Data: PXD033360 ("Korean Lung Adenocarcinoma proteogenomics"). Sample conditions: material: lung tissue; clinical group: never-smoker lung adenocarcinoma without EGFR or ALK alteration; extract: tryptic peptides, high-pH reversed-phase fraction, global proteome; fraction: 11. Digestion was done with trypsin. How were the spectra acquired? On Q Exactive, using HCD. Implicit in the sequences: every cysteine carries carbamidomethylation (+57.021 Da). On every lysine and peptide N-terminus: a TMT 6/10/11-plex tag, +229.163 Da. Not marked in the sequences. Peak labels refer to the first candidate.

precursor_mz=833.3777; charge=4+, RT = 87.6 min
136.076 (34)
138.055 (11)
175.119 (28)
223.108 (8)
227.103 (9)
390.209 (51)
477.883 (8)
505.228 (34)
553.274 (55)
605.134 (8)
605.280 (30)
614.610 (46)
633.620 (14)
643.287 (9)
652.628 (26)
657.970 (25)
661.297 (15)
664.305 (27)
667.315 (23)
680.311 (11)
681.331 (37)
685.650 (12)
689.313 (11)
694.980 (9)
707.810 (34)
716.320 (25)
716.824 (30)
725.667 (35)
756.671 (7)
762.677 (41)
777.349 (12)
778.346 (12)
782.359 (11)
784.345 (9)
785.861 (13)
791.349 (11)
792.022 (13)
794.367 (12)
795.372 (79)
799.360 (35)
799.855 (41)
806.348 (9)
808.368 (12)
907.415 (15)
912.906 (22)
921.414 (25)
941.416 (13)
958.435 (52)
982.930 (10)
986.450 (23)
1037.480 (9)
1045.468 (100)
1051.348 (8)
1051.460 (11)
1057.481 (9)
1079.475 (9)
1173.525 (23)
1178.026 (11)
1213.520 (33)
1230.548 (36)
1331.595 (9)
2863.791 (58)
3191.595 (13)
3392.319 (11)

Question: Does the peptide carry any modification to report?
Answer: No, none to report.

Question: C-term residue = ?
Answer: R (arginine).

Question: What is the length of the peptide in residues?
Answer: 27 amino acid residues.

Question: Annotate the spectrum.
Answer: 136.076 immonium Y, 175.119 y1, 227.103 internal EP, 390.209 y3, 477.883 b10^3+, 505.228 b2, 553.274 y4, 614.610 b14^3+, 633.620 b15^3+, 643.287 b9-NH3^2+, 664.305 y5-NH3, 681.331 y5, 707.810 b10-NH3^2+, 716.320 b10^2+, 716.824 y12^2+, 762.677 b19^3+, 778.346 y6-NH3, 795.372 y6, 799.360 y22^3+, 799.855 b12-NH3^2+, 808.368 b12^2+, 912.906 b14-NH3^2+, 921.414 b14^2+, 941.416 y7-NH3, 958.435 y7, 1045.468 y8, 1079.475 b18^2+, 1173.525 y9, 1178.026 b20-H2O^2+, 1213.520 y10-NH3, 1230.548 y10, 1331.595 y11

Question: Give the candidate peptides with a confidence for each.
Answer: CDNCRRPGGEPSPEGTTGQSYNQYSQR
Chance of being right: 0.99
Also possible: none close

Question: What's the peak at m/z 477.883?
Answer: The peak at m/z 477.883 belongs to b10^3+, i.e. the first 10 residues (CDNCRRPGGE), charge 3+.

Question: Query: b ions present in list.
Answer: b2, b10, b12, b14, b15, b18 and b19.

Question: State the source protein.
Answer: Fibronectin (FN1, P02751), residues 2421 to 2447.

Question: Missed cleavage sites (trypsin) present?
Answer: 1, on the C-terminal side of R5.